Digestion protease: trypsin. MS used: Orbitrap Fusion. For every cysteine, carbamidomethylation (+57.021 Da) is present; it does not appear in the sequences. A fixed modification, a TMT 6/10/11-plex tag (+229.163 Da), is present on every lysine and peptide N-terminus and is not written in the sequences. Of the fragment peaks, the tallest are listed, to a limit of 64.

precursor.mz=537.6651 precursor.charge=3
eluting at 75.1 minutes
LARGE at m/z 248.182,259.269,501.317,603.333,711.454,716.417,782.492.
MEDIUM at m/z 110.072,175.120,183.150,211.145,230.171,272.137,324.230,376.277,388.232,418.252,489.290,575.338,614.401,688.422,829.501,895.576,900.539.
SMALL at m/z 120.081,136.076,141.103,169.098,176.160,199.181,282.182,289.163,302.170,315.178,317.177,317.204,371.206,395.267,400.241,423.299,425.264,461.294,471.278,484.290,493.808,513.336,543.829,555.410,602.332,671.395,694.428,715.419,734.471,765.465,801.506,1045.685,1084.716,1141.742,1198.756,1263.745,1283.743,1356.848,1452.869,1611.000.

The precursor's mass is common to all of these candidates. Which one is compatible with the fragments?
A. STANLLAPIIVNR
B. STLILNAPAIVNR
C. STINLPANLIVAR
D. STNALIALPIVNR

Best fit: A
Count of matched b and y ions: 15 for A, 7 for B, 3 for C and 13 for D.

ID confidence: almost certain
Annotation:
mz,ion
175.120,y1
289.163,y2
388.232,y3
501.317,y4
614.401,y5
711.454,y6
782.492,y7
895.576,y8
317.204,b1
418.252,b2
489.290,b3
603.333,b4
716.417,b5
829.501,b6
900.539,b7
272.137,y2-NH3
371.206,y3-NH3
484.290,y4-NH3
694.428,y6-NH3
765.465,y7-NH3
400.241,b2-H2O
471.278,b3-H2O
461.294,a3
575.338,a4
688.422,a5
801.506,a6
141.103,int(AP-CO)
169.098,int(AP)
183.150,int(PI-CO)
211.145,int(PI)
282.182,int(LAP)
324.230,int(PII)
395.267,int(LLAP)
423.299,int(PIIV)
230.171,tag ion